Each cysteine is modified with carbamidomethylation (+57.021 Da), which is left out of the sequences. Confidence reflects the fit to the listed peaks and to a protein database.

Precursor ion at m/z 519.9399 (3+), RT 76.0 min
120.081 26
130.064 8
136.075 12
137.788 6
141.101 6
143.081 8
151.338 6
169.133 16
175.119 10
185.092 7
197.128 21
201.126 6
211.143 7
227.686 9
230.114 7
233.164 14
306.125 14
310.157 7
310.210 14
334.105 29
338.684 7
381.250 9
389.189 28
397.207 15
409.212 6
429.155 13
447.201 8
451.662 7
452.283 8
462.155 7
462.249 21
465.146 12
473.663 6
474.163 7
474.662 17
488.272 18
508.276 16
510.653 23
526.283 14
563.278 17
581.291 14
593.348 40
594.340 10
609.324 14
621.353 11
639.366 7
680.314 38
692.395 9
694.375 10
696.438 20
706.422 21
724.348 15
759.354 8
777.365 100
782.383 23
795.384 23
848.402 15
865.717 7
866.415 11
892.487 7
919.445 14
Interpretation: ESLPVIAAPSMWTR, very high, 99%
Chemical formula: C70H112N18O20S; Monoisotopic mass: 1556.8021 Da; Share of listed intensity explained: 36%; Backbone bonds with an ion: 7 of 13; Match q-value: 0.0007; Source protein: Golgi resident protein GCP60 (ACBD3, Q9H3P7); Order not shown by the fragments: E1-V5, S10-M11, W12-T13
Peak identities: 175.119 is y1, 310.210 is internal-LPV, 381.250 is internal-PVIA, 389.189 is y6^2+, 409.212 is b4-18, 452.283 is internal-PVIAA, 462.249 is y3, 508.276 is b5-18, 526.283 is b5, 621.353 is b6-18, 639.366 is b6, 680.314 is y5, 692.395 is b7-18, 759.354 is y6-18, 777.365 is y6, 848.402 is y7, 919.445 is y8

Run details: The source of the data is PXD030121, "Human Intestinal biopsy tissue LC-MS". Origin (species): Homo sapiens. Conditions of this sample: material: colon biopsy tissue; clinical group: severe ulcerative colitis; treatment: none (no infliximab history). Proteins were cut into peptides with trypsin. Run on Orbitrap Exploris 480, fragmented with HCD.